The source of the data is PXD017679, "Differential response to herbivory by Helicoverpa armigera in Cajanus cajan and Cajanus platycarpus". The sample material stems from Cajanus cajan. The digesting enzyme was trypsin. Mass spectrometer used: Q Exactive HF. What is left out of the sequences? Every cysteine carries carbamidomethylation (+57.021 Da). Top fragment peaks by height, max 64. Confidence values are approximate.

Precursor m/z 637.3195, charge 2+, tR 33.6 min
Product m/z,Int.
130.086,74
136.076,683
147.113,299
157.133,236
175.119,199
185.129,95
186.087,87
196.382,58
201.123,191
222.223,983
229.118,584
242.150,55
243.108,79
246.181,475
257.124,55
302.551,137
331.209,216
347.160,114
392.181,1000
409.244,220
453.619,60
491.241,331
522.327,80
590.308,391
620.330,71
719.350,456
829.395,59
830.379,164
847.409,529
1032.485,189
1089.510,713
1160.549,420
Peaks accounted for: 157.133 [a(2)], 175.119 [y(1)], 185.129 [b(2)], 186.087 [internal-GQ], 201.123 [internal-EV-CO], 229.118 [internal-EV], 242.150 [b(3)], 243.108 [internal-GGQ], 257.124 [internal-QQ], 331.209 [y(3)], 491.241 [y(4)], 590.308 [y(5)], 719.350 [y(6)], 829.395 [y(7)-H2O], 830.379 [y(7)-NH3], 847.409 [y(7)], 1032.485 [y(9)], 1089.510 [y(10)], 1160.549 [y(11)]
Suggested sequence: IAGGQQEVCGVR (almost certain)
PTMs: only the fixed ones; Calculated monoisotopic mass: 1272.6245 Da; Intensity explained: 54%; Cleavages seen: 9 of 11; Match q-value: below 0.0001; Taxon: Cajanus cajan; Precursor neutral mass: 1272.624 Da; Order taken from the database: G4-Q5, G10-V11